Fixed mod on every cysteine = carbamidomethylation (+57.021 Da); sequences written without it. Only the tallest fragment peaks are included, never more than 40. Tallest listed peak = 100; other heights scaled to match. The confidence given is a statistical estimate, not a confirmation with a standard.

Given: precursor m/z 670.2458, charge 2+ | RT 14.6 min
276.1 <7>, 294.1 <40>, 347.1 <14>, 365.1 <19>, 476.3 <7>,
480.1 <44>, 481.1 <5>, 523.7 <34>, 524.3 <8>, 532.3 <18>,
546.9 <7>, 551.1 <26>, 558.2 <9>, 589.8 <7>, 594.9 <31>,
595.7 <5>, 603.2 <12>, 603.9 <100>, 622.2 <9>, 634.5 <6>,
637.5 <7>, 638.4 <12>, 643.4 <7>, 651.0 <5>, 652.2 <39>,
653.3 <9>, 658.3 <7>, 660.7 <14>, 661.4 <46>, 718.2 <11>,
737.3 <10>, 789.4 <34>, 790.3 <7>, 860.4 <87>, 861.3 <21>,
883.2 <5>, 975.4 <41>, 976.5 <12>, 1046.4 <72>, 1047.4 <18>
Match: HSYSQDAADACD (high)
Error: -0.9 ppm
Intensity explained: 77%
Measured neutral mass: 1338.477 Da
What each peak is: [(294.1, "y2 +CD"), (365.1, "y3 +A"), (480.1, "y4 +D"), (551.1, "y5 +A"), (622.2, "y6 +A"), (737.3, "y7 +D"), (603.2, "b5"), (718.2, "b6 +D"), (789.4, "b7 +A"), (860.4, "b8 +A"), (975.4, "b9 +D"), (1046.4, "b10 +A"), (523.7, "b10^2"), (603.9, "b11^2 +C"), (276.1, "y2-18"), (347.1, "y3-18"), (661.4, "precursor-18^2"), (481.1, "y4 iso1"), (790.3, "b7 iso1"), (861.3, "b8 iso1"), (976.5, "b9 iso1"), (1047.4, "b10 iso1")]

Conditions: Sample details: run type: standard; material: synthetic tryptic peptide pool. Instrument used: Orbitrap Fusion ETD. Fragmentation used: CID. Fragment masses are of low resolution, good to about 0.5 m/z. Source: synthetic peptides.